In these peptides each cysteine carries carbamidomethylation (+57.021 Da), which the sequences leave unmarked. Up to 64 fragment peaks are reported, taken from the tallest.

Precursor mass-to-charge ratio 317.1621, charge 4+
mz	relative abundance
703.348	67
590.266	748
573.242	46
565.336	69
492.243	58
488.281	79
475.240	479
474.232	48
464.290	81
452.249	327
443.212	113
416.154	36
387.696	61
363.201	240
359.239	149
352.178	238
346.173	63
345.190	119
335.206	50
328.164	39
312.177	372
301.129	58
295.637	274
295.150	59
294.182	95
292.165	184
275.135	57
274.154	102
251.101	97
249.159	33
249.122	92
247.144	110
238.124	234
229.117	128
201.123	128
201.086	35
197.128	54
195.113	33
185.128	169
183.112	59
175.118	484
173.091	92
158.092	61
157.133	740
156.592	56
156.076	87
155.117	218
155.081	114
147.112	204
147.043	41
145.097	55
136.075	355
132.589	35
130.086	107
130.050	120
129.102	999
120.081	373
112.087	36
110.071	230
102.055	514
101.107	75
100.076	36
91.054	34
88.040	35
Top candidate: KYAEALDYHR (0.99)
Modifications: none
Molecular formula: C57H84N16O17
Share of listed intensity explained: 65%
Backbone bonds with an ion: 8 of 9
Protein: Cell division cycle protein 16 homolog (CDC16, Q13042)
Precursor neutral mass: 1264.619 Da
Peak assignments:
imm(D): 88.040
a1+: 101.107
imm(E): 102.055
imm(H): 110.071
imm(R-NH3): 112.087
imm(Y): 136.075
y2++: 156.592
internal-AL-CO: 157.133
y1-NH3+: 158.092
internal-AE-CO: 173.091
y1+: 175.118
internal-AL: 185.128
internal-AE: 201.086
internal-LD-CO: 201.123
internal-LD: 229.117
y3++: 238.124
b2-H2O+: 274.154
b2-NH3+: 275.135
b2+: 292.165
y2-NH3+: 295.150
y4++: 295.637
internal-YH: 301.129
y2+: 312.177
a3+: 335.206
b3-H2O+: 345.190
b3-NH3+: 346.173
y5++: 352.178
b3+: 363.201
y6++: 387.696
internal-DYH: 416.154
y7-H2O++: 443.212
b4-H2O+: 474.232
y3+: 475.240
b4+: 492.243
y4-NH3+: 573.242
y4+: 590.266
y5+: 703.348

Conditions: The material is from Homo sapiens. The sample: strain: K562; treatment: none (nuclear proteome); extract: nuclear extract, FASP digest; method: label-free, SAX fractionation; fraction: SAX pH 8. enzyme=trypsin. Fragmentation: HCD.